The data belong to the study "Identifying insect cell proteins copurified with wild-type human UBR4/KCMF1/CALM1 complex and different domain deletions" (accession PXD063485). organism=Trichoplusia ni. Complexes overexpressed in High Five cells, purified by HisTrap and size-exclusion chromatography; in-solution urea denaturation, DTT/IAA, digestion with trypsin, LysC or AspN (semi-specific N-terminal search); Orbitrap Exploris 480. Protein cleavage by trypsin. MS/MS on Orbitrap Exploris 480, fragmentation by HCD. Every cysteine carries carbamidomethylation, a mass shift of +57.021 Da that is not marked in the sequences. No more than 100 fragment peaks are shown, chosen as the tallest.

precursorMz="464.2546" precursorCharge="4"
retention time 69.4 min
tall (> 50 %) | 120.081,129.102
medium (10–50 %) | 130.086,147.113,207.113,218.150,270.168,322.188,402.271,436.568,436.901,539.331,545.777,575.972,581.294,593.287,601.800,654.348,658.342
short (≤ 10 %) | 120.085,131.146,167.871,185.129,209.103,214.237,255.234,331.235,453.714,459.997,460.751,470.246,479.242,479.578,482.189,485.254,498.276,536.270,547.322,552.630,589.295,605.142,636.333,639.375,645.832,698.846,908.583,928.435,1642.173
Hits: {"KFSALHEFQNLHALAK": "almost certain, 99%"}
Modified residues: none | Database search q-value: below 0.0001 | Stretches of unproven order: F2-L5, H6-N10
Explained peaks: y1 at 147.11, y2 at 218.15, y3 at 331.24, y4 at 402.27, y5 at 539.33, y5++ at 270.17, y11++ at 654.35, y11+++ at 436.57, y15+++ at 575.97, b5 at 547.32, b10++ at 601.80, b11++ at 658.34, y1-H2O at 129.10, y1-NH3 at 130.09, y11-NH3++ at 645.83, b9-NH3++ at 536.27, b10-NH3++ at 593.29, precursor-NH3++++ at 460.00, internal AL at 185.13, internal HA at 209.10, internal ALH at 322.19, imm F at 120.08, y11+++ isotope at 436.90